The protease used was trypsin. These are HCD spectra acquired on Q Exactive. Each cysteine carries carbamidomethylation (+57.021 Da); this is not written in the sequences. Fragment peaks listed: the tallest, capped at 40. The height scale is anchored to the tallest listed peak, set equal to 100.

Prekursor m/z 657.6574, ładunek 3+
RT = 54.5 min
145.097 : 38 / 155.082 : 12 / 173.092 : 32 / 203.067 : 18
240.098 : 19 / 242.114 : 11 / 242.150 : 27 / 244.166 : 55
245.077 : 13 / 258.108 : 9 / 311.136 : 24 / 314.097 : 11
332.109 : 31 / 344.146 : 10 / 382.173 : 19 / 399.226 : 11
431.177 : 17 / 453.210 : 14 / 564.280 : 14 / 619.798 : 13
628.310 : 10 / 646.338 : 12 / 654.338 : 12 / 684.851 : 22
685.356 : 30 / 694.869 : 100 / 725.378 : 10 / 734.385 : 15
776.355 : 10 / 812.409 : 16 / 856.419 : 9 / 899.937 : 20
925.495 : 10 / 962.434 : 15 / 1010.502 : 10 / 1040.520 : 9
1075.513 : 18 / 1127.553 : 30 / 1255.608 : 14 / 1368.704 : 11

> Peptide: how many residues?
The peptide has 18 residues.

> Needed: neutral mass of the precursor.
It is 1969.950 Da, since (m/z − 1.00728) × 3 gives that value.

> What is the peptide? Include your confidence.
ATSDEVLQSDLSAHCIPK [near certain]

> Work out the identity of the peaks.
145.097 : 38 a2 / 155.082 : 12 b2-H2O / 173.092 : 32 b2 / 203.067 : 18 int(SD)
240.098 : 19 unknown / 242.114 : 11 b3-H2O / 242.150 : 27 int(LQ) / 244.166 : 55 y2
245.077 : 13 int(DE) / 258.108 : 9 unknown / 311.136 : 24 unknown / 314.097 : 11 int(SDE-H2O)
332.109 : 31 int(SDE) / 344.146 : 10 int(DEV) / 382.173 : 19 unknown / 399.226 : 11 unknown
431.177 : 17 int(SDEV) / 453.210 : 14 unknown / 564.280 : 14 y10 2+ / 619.798 : 13 y11-NH3 2+
628.310 : 10 y11 2+ / 646.338 : 12 unknown / 654.338 : 12 y5 / 684.851 : 22 y12 2+
685.356 : 30 y12 2+ 13C / 694.869 : 100 unknown / 725.378 : 10 y6 / 734.385 : 15 y13 2+
776.355 : 10 unknown / 812.409 : 16 y7 / 856.419 : 9 y15 2+ / 899.937 : 20 y16 2+
925.495 : 10 y8 / 962.434 : 15 unknown / 1010.502 : 10 unknown / 1040.520 : 9 y9
1075.513 : 18 unknown / 1127.553 : 30 y10 / 1255.608 : 14 y11 / 1368.704 : 11 y12

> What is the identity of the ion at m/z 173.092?
The peak at m/z 173.092 belongs to b2, i.e. the first 2 residues (AT), charge 1+.

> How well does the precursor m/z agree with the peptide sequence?
By calculation the m/z is 657.6544, which means an error of +4.5 ppm.

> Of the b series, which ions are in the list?
b2.